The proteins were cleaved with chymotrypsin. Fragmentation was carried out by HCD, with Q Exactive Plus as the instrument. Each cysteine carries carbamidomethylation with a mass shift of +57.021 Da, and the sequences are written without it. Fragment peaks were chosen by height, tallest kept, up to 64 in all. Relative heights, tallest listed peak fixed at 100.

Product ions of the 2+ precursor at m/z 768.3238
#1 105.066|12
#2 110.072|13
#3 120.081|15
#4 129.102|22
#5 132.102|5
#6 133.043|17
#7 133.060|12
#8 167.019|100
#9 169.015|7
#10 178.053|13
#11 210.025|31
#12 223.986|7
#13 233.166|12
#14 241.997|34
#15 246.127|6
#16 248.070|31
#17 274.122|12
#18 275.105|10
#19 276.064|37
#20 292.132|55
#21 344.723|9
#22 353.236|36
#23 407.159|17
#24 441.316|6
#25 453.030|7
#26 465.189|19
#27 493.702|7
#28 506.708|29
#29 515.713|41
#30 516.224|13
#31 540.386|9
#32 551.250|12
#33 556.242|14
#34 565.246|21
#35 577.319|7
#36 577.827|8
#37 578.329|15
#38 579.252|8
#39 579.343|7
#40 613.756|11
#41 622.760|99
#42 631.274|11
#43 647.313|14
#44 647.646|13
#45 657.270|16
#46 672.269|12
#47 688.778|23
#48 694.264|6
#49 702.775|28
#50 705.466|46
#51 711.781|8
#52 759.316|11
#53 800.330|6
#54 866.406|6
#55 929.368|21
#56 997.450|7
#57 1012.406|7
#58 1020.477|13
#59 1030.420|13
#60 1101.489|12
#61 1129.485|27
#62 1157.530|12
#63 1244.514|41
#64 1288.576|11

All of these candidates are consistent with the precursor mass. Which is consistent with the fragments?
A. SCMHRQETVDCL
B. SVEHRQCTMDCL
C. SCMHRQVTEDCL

A, i.e. SCMHRQETVDCL.

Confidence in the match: 99%
Interpreted peaks: y1 at 132.102, y2 at 292.132, y3 at 407.159, y8 at 1020.477, y9 at 1157.530, y10 at 1288.576, b2 at 248.070, b5 at 672.269, b6 at 800.330, b7 at 929.368, b7 2+ at 465.189, b8 at 1030.420, b8 2+ at 515.713, b9 at 1129.485, b9 2+ at 565.246, b10 at 1244.514, b10 2+ at 622.760, b11 2+ at 702.775, y2-H2O at 274.122, b8-H2O at 1012.406, b8-H2O 2+ at 506.708, b9-H2O 2+ at 556.242, b10-H2O 2+ at 613.756, b11-NH3 2+ at 694.264, a9 at 1101.489, prec-H2O 2+ at 759.316, DC internal at 276.064, imm H at 110.072, imm C(cam) at 133.043